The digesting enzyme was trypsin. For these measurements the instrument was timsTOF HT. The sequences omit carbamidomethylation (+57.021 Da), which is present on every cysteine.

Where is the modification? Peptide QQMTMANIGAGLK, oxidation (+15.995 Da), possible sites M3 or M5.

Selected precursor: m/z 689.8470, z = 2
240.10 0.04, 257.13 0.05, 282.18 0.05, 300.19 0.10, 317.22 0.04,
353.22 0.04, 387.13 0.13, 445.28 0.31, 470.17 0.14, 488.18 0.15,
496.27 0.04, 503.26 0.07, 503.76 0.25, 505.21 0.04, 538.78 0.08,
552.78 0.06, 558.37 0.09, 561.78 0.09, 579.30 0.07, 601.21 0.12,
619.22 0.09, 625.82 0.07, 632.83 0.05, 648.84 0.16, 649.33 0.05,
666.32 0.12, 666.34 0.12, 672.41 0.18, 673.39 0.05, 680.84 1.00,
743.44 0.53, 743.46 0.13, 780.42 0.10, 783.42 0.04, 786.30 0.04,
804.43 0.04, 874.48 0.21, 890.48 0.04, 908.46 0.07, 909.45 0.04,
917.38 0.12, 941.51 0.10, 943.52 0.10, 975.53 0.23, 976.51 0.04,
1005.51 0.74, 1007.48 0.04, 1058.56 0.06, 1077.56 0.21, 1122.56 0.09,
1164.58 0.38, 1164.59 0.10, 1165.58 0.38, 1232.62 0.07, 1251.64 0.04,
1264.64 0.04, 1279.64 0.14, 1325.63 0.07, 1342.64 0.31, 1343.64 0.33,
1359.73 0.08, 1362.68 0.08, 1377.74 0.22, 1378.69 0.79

Localization to M3 is in line with b(4) at 505.21, y(9) at 874.48 and y(10) at 975.53; localization to M5 is not. The modified residue is M3: QQM[+15.9949]TMANIGAGLK.

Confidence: confident
Peaks accounted for: [(317.22, "y(3)"), (445.28, "y(5)"), (558.37, "y(6)"), (672.41, "y(7)"), (743.44, "y(8)"), (874.48, "y(9)"), (975.53, "y(10)"), (1122.56, "y(11)"), (561.78, "y(11)++"), (625.82, "y(12)++"), (257.13, "b(2)"), (505.21, "b(4)"), (300.19, "y(3)-NH3"), (552.78, "y(11)-H2O++"), (1232.62, "y(12)-H2O"), (240.10, "b(2)-NH3"), (387.13, "b(3)-NH3"), (488.18, "b(4)-NH3"), (619.22, "b(5)-NH3"), (917.38, "b(8)-NH3"), (680.84, "precursor-H2O++"), (1378.69, "precursor")]